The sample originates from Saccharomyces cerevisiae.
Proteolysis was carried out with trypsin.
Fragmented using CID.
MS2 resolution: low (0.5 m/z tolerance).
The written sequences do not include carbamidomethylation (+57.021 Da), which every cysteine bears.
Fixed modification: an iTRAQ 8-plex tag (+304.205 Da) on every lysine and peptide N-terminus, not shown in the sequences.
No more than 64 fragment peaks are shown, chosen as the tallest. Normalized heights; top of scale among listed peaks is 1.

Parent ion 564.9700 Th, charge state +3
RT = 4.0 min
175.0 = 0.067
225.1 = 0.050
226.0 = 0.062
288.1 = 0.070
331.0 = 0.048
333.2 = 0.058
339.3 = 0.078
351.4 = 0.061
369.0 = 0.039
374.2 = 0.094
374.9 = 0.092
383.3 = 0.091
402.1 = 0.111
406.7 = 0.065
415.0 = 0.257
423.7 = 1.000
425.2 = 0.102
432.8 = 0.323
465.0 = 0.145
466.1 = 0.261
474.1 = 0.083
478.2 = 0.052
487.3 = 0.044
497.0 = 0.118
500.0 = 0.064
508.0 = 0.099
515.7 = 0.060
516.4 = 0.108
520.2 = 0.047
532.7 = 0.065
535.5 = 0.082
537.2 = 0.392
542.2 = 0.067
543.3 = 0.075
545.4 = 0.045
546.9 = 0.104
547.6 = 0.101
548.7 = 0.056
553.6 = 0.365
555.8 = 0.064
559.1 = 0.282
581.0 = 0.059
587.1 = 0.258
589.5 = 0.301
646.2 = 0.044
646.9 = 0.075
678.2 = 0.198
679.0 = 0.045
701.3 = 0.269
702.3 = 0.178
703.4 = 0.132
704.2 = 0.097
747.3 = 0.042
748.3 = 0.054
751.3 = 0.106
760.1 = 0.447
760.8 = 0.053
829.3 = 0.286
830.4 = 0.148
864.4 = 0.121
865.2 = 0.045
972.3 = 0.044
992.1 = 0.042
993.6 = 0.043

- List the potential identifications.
  SQSASVQNANNLR
Estimated probability: 0.99
Other candidates: -

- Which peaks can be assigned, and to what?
  y1 at 175.0, y2 at 288.1, y3 at 402.1, y4 at 516.4, y6 at 701.3, y6++ at 351.4, y7 at 829.3, y7++ at 415.0, y8++ at 465.0, y9++ at 508.0, b2 at 520.2, b4 at 678.2, b5++ at 383.3, b6 at 864.4, b6++ at 432.8, b7++ at 497.0, b8++ at 553.6, b9++ at 589.5, b12++ at 760.1, b5-H2O at 747.3, b5-NH3 at 748.3, b6-H2O++ at 423.7, y5 or y11++ at 587.1, p-H2O+++ at 559.1, y7 isotope at 830.4

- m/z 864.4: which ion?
  The signal at m/z 864.4 is annotated b6: the first 6 residues (SQSASV), charge 1+.